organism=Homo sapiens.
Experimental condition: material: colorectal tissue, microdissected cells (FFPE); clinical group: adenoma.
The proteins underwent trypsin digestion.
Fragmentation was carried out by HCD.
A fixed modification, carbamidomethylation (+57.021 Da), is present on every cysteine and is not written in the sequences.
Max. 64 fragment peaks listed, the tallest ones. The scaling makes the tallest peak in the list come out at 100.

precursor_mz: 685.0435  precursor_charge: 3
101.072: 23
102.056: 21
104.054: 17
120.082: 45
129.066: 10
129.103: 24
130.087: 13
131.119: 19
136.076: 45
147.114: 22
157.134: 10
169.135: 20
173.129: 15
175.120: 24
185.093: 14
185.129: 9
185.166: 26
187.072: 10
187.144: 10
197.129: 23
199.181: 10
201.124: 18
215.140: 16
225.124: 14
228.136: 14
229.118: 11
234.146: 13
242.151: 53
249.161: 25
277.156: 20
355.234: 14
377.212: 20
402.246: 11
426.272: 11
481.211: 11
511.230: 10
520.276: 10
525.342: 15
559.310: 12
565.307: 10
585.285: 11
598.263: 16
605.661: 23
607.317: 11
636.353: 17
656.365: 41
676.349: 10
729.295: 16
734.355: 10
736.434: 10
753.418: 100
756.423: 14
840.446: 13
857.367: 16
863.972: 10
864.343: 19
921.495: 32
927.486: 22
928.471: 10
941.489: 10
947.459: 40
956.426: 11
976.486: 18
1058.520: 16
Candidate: LQLAVQTLQMSSPPPVESK
Assignment confidence: confident, 99%
Chemical formula: C90H153N23O29S
Calculated monoisotopic mass: 2052.0925 Da
Precursor mass error: +7.9 ppm
Source protein: Rab15 effector protein (REP15, Q6BDI9)
Species: Homo sapiens
Measured neutral mass: 2052.109 Da
Order taken from the database: L1-Q2, Q6-Q9, P15-E17
Fragment annotation: y1 at 147.114 | y2 at 234.146 | y5 at 559.310 | y6 at 656.365 | y7 at 753.418 | y7(2+) at 377.212 | y8 at 840.446 | y9 at 927.486 | y10 at 1058.520 | b2 at 242.151 | b3 at 355.234 | b4 at 426.272 | b5 at 525.342 | y1-18 at 129.103 | y1-17 at 130.087 | y11-17(2+) at 585.285 | b2-17 at 225.124 | b7-18 at 736.434 | int. PPPVE at 520.276 | immonium Q at 101.072 | immonium E at 102.056 | immonium M at 104.054